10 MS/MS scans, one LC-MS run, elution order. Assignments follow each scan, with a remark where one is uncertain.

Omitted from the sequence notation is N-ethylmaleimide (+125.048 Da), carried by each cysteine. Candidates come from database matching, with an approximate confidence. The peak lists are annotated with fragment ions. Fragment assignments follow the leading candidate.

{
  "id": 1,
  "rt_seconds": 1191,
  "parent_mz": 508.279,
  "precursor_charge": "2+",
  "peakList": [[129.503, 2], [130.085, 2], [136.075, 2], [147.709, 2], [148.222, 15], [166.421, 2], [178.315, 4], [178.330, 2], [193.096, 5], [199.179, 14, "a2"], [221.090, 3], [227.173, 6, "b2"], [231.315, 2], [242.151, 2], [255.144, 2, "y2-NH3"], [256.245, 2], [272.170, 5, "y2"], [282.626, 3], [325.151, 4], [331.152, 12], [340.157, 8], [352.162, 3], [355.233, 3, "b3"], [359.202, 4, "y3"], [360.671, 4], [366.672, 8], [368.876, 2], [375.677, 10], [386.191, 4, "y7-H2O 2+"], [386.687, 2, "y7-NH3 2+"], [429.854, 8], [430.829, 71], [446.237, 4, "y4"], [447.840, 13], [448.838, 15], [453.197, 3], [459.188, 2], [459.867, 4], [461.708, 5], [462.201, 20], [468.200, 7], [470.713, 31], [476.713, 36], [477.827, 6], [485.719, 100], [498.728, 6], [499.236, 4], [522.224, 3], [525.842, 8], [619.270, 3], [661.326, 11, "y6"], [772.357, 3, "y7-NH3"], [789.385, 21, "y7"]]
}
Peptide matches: {"ILQNTSSPR": 0.75, "another sequence or form": 0.25}

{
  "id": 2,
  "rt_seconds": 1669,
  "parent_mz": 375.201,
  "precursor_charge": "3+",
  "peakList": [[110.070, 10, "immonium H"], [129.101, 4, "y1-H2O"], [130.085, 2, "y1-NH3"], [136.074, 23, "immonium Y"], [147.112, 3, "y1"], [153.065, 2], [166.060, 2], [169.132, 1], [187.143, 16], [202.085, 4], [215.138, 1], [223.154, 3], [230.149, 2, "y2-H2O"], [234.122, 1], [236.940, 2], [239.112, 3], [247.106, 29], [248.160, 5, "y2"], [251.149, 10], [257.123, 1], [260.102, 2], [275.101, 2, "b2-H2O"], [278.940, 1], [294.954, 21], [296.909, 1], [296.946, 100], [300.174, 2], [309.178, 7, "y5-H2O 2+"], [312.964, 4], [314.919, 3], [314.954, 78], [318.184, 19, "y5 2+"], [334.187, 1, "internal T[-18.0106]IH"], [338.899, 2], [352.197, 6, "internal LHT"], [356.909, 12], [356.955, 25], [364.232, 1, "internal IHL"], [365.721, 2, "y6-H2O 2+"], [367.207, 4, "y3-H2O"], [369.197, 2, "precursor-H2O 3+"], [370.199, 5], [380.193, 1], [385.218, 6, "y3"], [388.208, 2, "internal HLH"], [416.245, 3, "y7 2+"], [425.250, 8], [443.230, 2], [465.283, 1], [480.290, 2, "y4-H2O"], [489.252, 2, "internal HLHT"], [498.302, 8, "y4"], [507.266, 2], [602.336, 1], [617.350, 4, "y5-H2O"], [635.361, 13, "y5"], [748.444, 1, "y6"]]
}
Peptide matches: {"EYT[-18.0106]IHLHTK": 0.45, "E[-18.0106]YTIHLHTK": 0.40, "another sequence or form": 0.15}

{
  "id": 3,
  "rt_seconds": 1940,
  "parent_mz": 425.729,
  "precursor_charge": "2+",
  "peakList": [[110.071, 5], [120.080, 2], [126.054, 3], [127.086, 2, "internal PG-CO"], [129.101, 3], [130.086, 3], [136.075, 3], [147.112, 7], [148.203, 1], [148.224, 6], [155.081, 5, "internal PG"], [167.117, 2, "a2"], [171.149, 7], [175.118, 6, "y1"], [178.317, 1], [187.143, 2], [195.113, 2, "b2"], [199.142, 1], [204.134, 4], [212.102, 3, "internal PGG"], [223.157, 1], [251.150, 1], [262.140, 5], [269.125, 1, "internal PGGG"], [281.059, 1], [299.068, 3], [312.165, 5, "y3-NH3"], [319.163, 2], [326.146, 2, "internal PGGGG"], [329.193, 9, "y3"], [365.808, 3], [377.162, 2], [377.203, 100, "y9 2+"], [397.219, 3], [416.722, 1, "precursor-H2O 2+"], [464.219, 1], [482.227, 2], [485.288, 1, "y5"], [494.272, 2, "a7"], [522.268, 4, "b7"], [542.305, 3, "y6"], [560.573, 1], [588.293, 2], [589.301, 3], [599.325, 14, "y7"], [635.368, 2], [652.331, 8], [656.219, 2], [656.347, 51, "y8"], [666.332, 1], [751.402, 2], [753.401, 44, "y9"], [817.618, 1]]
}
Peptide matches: {"PPGGGGVPGR": 0.99}
Monoisotopic mass: 849.4457 Da; Matched intensity: 73%

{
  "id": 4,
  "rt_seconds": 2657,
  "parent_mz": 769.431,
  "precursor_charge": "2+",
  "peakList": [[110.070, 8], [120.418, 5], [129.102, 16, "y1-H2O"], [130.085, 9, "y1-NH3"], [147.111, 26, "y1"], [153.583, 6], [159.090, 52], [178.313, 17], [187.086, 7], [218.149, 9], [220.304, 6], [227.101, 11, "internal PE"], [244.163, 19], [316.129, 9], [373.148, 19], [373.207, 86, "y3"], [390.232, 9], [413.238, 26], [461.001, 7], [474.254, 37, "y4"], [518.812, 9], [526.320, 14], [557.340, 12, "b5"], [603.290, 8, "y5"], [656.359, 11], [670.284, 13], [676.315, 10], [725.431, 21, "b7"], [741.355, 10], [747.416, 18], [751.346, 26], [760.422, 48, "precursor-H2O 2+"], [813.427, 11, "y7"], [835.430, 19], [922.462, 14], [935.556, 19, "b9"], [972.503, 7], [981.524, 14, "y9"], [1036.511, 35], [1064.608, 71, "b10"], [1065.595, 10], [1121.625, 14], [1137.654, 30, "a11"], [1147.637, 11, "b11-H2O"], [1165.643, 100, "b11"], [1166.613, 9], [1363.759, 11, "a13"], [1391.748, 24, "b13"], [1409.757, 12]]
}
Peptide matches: {"STLVRPAPLETPEK": 0.90}
Monoisotopic mass: 1536.8512 Da; Matched intensity: 57%

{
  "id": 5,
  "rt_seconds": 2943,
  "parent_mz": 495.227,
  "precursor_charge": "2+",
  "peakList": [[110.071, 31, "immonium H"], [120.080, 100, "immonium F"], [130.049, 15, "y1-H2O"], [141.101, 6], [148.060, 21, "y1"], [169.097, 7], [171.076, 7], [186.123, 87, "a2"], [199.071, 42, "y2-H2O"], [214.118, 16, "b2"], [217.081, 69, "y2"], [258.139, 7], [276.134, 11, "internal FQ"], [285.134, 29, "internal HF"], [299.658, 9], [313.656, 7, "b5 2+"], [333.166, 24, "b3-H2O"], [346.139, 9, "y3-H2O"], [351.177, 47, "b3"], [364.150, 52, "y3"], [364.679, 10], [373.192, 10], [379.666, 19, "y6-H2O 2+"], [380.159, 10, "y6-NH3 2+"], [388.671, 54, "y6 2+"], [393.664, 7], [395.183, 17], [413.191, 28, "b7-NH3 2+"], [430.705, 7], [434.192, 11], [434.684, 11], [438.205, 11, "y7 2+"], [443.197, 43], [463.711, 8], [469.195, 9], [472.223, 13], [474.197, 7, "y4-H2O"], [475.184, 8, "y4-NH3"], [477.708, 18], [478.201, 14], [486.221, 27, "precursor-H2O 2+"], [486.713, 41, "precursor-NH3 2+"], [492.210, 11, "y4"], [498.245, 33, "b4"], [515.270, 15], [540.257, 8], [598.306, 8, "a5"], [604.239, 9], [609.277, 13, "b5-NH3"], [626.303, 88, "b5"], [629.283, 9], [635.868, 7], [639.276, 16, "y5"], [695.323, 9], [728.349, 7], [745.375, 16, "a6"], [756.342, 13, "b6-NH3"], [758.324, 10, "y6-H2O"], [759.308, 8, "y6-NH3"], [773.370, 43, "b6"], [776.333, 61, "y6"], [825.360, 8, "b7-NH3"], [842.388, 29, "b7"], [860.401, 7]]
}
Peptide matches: {"NVHFQFS[-18.0106]E": 0.75, "NVHFQFSE[-18.0106]": 0.15}

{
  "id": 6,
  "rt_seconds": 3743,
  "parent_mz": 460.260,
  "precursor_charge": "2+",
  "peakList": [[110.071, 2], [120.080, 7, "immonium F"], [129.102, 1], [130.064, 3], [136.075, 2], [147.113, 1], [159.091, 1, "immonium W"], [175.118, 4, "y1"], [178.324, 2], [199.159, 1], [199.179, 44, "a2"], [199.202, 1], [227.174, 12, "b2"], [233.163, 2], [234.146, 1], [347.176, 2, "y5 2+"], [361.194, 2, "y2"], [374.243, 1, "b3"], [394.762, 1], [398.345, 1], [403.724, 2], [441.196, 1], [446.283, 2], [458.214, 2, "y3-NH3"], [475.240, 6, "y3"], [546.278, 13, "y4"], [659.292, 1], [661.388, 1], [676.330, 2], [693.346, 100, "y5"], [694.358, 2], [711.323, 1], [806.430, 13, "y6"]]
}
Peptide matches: {"IIFANWR": 0.99}
Monoisotopic mass: 918.5076 Da; Matched intensity: 87%

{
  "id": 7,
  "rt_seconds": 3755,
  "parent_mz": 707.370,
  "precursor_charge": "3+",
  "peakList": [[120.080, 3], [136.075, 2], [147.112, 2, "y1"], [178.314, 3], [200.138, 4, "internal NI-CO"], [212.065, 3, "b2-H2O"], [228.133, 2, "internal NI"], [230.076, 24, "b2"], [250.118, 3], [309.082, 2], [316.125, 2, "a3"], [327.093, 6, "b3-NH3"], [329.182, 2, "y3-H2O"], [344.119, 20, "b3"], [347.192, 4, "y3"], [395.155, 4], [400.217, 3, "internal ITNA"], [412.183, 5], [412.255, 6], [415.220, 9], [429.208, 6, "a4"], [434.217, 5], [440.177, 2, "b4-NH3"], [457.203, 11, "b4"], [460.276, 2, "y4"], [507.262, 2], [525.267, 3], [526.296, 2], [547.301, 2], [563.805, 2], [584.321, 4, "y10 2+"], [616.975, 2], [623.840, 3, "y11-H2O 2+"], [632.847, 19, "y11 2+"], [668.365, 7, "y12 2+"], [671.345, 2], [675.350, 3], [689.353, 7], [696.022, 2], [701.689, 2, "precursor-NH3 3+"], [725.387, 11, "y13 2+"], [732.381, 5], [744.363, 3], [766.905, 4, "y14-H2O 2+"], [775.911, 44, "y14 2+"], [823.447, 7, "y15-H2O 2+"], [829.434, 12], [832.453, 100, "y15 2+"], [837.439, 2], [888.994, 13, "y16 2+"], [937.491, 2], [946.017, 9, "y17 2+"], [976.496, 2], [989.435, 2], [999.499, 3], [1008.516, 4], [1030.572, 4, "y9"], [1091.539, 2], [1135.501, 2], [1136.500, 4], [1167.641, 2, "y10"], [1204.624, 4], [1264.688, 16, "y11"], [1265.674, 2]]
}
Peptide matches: {"DNNIITNAPHTQQ[+0.9840]VLLAEK": 0.50, "DNNIITNAPHTQ[+0.9840]QVLLAEK": 0.45}

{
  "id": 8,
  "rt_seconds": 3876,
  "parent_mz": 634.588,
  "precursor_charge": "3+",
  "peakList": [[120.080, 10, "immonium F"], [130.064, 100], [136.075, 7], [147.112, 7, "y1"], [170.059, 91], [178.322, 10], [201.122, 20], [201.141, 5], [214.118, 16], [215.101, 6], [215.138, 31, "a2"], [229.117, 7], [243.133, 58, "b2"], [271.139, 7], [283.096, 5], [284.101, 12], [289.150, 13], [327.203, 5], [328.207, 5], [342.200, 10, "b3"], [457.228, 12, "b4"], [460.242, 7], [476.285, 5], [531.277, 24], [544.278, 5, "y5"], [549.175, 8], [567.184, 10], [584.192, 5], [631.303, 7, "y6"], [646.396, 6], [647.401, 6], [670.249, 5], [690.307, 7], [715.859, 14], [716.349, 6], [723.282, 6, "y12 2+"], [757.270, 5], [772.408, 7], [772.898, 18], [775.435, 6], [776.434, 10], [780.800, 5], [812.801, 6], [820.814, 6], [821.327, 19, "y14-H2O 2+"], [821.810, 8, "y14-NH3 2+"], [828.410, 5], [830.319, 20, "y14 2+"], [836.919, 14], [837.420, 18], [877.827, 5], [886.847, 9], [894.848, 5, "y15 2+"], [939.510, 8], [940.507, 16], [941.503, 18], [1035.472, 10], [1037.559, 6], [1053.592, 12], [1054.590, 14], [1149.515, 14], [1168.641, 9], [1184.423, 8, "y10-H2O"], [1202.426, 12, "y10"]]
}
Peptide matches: {"LEVDGWNFQESGPNEK plus an iron(III) ion in place of three protons (+52.911 Da), site not determined": 0.90}

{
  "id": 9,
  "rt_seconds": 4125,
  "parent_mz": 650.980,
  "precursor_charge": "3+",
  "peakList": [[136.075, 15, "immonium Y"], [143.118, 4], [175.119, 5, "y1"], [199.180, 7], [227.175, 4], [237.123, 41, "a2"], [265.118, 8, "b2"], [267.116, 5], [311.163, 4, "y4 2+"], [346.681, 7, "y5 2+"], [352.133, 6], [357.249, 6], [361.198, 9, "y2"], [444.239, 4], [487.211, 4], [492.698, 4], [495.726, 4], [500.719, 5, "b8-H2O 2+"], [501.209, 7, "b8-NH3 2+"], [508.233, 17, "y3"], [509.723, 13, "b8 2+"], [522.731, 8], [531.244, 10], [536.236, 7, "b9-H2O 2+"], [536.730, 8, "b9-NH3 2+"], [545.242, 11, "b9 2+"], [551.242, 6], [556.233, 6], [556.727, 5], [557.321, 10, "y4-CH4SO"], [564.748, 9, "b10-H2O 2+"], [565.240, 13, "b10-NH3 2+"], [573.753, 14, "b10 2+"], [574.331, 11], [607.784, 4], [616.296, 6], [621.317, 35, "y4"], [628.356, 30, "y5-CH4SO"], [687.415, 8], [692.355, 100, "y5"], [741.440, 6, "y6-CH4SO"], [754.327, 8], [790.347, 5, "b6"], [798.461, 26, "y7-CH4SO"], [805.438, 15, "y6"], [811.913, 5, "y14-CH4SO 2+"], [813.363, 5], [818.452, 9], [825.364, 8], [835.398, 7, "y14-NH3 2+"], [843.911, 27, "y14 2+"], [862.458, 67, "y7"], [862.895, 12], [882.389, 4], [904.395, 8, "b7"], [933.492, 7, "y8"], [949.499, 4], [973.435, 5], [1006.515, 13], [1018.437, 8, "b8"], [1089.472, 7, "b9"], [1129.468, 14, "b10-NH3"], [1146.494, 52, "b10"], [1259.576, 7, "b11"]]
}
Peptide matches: {"TYGW[+31.9898]HLNNAGIALM[+15.9949]WR": 0.85, "another sequence or form": 0.15}
Monoisotopic mass: 1949.9207 Da; Matched intensity: 77%

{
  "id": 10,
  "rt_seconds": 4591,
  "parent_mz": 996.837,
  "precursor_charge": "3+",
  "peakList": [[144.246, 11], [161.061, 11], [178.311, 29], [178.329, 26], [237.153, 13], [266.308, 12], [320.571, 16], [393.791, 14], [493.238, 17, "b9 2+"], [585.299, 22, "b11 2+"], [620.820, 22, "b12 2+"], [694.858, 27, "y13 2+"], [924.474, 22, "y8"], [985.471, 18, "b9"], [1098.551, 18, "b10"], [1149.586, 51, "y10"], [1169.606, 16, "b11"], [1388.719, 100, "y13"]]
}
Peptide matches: {"EHGFTAQTLLAASSSVPAAPQPLTEHTLN": 0.90}
Monoisotopic mass: 2987.4989 Da; Matched intensity: 71%

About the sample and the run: Species in the dataset: Yarrowia lipolytica and Rhodotorula toruloides. Sample conditions: strain: IFO0880; material: cells; method: label-free data-dependent acquisition, Orbitrap Fusion Lumos. Protein cleavage by trypsin. Frag. method: HCD.